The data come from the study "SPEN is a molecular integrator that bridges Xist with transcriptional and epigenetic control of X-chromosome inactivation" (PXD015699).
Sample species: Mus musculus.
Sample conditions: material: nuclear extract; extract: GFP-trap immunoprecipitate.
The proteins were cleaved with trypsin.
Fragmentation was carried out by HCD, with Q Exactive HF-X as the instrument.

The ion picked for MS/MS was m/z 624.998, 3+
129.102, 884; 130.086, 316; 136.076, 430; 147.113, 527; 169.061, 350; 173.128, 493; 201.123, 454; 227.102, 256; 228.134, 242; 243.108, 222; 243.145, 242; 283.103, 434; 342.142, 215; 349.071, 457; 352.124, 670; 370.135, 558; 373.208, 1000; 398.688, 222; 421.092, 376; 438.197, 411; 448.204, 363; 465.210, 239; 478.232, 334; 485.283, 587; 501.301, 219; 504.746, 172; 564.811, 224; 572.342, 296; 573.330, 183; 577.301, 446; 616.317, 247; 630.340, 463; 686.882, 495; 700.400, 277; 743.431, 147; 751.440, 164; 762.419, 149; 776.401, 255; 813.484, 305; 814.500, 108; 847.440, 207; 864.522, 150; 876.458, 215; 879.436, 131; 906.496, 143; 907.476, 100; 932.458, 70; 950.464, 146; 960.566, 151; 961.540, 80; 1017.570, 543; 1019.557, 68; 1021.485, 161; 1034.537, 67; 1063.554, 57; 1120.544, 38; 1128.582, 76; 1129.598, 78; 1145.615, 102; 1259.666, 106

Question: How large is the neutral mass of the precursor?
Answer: A neutral mass of 1871.972 Da follows from (m/z − 1.00728) × 3.

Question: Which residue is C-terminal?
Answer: Lysine, i.e. K.

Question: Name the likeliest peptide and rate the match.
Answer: EGNSLLNQGFLQAKPEK
Probability correct: 99%
Could also be: none

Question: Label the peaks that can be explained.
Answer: 129.102 y1-H2O; 130.086 y1-NH3; 147.113 y1; 169.061 b2-H2O; 283.103 b3-H2O; 370.135 b4-H2O; 373.208 y3; 501.301 y4; 564.811 y10-NH3 2+; 572.342 y5; 630.340 y11 2+; 686.882 y12 2+; 700.400 y6; 743.431 y13 2+; 813.484 y7; 960.566 y8; 1017.570 y9; 1145.615 y10; 1259.666 y11